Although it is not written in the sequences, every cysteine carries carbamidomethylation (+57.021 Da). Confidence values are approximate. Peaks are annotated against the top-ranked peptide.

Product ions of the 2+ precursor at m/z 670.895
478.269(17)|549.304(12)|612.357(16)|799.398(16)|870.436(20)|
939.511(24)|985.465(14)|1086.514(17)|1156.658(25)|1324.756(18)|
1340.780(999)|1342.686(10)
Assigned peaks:
612.357: y5-NH3
939.511: y8-NH3
1156.658: y10
1340.780: precursor
What it could be:
#1 AITVNNVIANRR (tentative, 60%)
Probable co-eluting peptide: AIATDASYAPAYK [z=2] - y4 478.269, y5 549.304, y7 799.398, y8 870.436, y9 985.465, y10 1086.514

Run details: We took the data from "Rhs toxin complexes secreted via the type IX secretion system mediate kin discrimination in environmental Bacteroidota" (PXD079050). The biological material was derived from Chryseobacterium nematophagum. Sample conditions: material: culture supernatant (secreted proteins); time: overnight culture; extract: TCA precipitation. Enzymatic digestion was performed using trypsin. The mass spectrometer used for acquisition was timsTOF HT.